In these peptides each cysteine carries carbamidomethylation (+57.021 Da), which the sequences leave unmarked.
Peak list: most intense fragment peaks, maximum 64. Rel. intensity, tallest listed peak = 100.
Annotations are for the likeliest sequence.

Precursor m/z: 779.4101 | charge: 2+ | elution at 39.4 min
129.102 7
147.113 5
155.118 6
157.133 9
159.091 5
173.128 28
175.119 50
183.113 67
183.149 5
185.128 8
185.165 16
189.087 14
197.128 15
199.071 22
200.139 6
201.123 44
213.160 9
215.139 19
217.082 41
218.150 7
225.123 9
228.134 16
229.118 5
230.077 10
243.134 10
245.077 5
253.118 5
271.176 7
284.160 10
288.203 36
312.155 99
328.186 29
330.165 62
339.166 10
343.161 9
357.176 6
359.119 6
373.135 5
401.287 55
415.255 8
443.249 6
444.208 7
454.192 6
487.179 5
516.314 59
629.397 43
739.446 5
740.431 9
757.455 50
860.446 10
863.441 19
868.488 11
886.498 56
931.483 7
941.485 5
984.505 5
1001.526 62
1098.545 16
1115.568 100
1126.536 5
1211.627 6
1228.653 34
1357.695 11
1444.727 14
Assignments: {"y1 +R": 175.12, "y2 +L": 288.20, "y3 +I": 401.29, "y4 +D": 516.31, "y5 +I": 629.40, "y6 +Q": 757.46, "y7 +E": 886.50, "y8 +D": 1001.53, "y9 +N": 1115.57, "y10 +L": 1228.65, "y11 +E": 1357.70, "y12 +S": 1444.73, "b2 +IS": 201.12, "b3 +E": 330.17, "b4 +L": 443.25, "y2-NH3": 271.18, "y6-H2O": 739.45, "y6-NH3": 740.43, "y7-H2O": 868.49, "y8-NH3": 984.51, "y9-NH3": 1098.55, "y10-NH3": 1211.63, "b2-H2O": 183.11, "b3-H2O": 312.16, "a2": 173.13, "a4": 415.26, "internal SE-CO": 189.09, "internal SE-H2O": 199.07, "internal LN-CO": 200.14, "internal EL-CO": 215.14, "internal SE": 217.08, "internal EL-H2O": 225.12, "internal LN": 228.13, "internal ID": 229.12, "internal ND": 230.08, "internal EL": 243.13, "internal DE": 245.08, "internal ELN-H2O": 339.17, "internal LND": 343.16, "internal ELN": 357.18, "internal NDE": 359.12, "internal DEQ": 373.14, "internal SELN": 444.21, "internal NDEQ": 487.18}
Rank 1: ISELNDEQIDILR
Confidence: 99%
Could also be: none
Elemental formula: C66H112N18O25
Mass error: +0.7 ppm
Share of listed intensity explained: 86%
Protein: Small ribosomal subunit protein uS13 (rpsM, B6EPU6)
Protein's organism: Aliivibrio salmonicida
Stretches of unproven order: none

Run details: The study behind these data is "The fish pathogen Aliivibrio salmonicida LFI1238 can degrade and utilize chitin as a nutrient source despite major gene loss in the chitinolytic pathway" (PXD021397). The sample under study is from Aliivibrio salmonicida LFI1238. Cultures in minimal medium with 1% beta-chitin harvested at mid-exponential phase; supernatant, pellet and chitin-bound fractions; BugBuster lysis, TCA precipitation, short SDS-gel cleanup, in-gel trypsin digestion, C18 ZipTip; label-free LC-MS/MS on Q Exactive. Experimental condition: strain: LFI1238; medium: minimal medium with 1% beta-chitin as sole carbon source; time: mid-exponential phase. The protease here was trypsin. The measurements used Q Exactive as the mass spectrometer and HCD for fragmentation.